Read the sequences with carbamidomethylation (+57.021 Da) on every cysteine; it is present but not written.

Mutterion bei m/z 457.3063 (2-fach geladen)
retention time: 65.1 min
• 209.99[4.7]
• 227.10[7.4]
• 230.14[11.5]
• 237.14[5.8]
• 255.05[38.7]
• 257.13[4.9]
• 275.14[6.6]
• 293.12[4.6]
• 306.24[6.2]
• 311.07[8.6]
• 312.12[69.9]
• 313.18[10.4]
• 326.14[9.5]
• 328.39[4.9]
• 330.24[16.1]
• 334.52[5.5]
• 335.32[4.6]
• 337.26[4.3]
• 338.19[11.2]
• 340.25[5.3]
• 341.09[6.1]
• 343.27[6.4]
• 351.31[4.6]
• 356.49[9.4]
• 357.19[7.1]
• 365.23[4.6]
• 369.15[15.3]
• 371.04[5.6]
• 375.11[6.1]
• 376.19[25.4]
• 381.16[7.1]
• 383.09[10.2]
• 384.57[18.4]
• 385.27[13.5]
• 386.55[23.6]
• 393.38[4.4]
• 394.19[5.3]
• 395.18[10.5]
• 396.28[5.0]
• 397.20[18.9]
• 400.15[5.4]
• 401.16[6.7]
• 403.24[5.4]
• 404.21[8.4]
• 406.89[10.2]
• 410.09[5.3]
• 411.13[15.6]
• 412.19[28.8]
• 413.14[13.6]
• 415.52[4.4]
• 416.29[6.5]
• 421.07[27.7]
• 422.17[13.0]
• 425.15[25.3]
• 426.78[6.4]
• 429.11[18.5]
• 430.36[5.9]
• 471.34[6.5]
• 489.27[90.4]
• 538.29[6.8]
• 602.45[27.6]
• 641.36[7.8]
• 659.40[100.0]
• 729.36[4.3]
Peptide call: (+27.99)-LLGIITKK
Estimated probability: 90%
Modifications: formylation on the N-terminus
Formula: C43H80N10O11
Monoisotopic mass: 912.6008 Da
Mass error: -3.0 ppm
Cleavages seen: 5 of 7
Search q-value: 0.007
Neutral mass: 912.598 Da
Order not fixed by the main ion series: L1-L2
Annotation:
275.14: y2
376.19: y3
489.27: y4
602.45: y5
659.40: y6
330.24: y6++
255.05: b2
312.12: b3
425.15: b4
538.29: b5
257.13: y2-H2O
471.34: y4-H2O
641.36: y6-H2O
237.14: b2-H2O
227.10: a2
397.20: a4

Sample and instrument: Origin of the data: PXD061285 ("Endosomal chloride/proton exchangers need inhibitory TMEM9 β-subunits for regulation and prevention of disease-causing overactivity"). The sample was obtained from Mus musculus. Proteolysis: trypsin. Spectra were acquired by CID fragmentation; the instrument was LTQ Orbitrap Elite. Expect fragment mass errors of up to 0.5 m/z.